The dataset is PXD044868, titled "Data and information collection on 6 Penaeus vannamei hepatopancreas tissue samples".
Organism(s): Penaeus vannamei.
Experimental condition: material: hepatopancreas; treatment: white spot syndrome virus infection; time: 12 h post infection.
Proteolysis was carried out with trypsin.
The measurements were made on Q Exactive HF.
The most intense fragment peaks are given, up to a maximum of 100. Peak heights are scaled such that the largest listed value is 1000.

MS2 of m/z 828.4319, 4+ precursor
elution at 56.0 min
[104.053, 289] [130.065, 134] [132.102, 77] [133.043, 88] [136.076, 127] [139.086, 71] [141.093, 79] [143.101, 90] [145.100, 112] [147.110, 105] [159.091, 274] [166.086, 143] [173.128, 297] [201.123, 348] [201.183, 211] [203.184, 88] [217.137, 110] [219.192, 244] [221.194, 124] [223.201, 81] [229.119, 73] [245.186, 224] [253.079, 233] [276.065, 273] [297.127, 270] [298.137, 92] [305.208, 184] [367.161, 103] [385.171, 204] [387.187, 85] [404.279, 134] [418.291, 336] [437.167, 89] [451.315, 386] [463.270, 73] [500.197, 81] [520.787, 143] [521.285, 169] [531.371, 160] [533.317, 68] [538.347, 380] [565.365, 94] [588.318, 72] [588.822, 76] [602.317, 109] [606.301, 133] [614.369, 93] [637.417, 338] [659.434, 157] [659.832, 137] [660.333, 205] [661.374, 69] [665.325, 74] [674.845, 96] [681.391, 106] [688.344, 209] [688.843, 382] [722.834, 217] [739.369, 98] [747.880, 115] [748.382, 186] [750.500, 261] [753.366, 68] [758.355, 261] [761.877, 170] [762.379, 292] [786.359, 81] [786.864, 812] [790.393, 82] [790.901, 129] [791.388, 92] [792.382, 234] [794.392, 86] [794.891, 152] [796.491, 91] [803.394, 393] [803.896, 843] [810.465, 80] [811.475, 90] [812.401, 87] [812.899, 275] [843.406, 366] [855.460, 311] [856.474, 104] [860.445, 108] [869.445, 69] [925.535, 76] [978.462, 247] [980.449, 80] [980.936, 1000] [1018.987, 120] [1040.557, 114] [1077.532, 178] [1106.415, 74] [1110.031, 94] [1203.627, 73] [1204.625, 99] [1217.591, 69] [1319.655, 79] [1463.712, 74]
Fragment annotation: 451.315 -> y1 | 538.347 -> y2 | 637.417 -> y3 | 750.500 -> y4 | 606.301 -> b3 | 792.382 -> b4 | 978.462 -> b5 | 1077.532 -> b6 | 1463.712 -> b10 | 1217.591 -> b8-18 | 159.091 -> W immonium
Rank 1: (itraq8)-AN(deam)DWWVGTIDLAANEEADANVIVSK(itraq8) - 85%
Monoisotopic mass: 3309.6979 Da; Error: +0.2 ppm; Explained intensity: 15%; Backbone bonds with an ion: 9 of 24; Source protein: Dihydropteridine reductase (C7M84_004460, A0A3R7MB03); Location: 25-49; Taxon: Penaeus vannamei; Measured neutral mass: 3309.698 Da